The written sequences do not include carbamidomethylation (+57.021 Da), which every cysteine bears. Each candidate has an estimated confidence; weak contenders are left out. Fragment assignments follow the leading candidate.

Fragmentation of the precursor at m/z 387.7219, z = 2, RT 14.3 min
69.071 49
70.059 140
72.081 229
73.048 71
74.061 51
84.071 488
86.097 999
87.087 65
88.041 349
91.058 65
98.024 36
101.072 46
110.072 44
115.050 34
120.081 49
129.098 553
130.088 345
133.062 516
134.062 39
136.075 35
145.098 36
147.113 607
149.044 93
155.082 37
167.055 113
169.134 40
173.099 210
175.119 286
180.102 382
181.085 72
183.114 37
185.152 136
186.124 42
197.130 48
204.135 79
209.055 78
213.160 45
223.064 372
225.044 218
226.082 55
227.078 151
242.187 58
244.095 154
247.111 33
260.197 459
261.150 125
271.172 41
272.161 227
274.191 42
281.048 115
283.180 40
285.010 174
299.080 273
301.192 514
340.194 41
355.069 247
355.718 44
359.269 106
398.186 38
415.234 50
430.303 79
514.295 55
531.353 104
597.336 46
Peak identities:
- immonium V, 72.08
- immonium T, 74.06
- immonium L/I, 86.10
- a1, 88.04
- immonium Q, 101.07
- y1-NH3, 130.09
- y1, 147.11
- b2-H2O, 226.08
- y2-H2O, 242.19
- b2, 244.10
- y2, 260.20
- internal TAV, 272.16
- y3, 359.27
- y4, 430.30
- y5, 531.35
Interpretation: DQTAVIK 95%
Chemical formula: C33H59N9O12; Monoisotopic mass: 773.4283 Da; Error: +1.2 ppm; Share of listed intensity explained: 37%; Source protein: Large ribosomal subunit assembly factor BipA (bipA, A0A0H2ZQ39); Location: 557-563; Measured neutral mass: 773.429 Da; Order taken from the database: D1-Q2

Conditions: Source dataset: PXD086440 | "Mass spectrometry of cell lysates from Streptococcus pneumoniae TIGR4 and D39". Species listed for the study: Streptococcus pneumoniae TIGR4 and Streptococcus pneumoniae D39. Cell lysates of Streptococcus pneumoniae strains TIGR4, a TIGR4 prp deletion mutant and D39 were fractionated by size-exclusion chromatography to identify an unknown protease. Protein bands from SDS-PAGE of the collected fractions were excised and identified by LC-MS/MS. Experimental condition: strain: TIGR4; genotype: wild type; material: cell lysate; extract: size-exclusion fractions 4-5, >10 kDa, SDS-PAGE band. For digestion, trypsin was used. Tandem mass spectra were obtained on Q Exactive HF.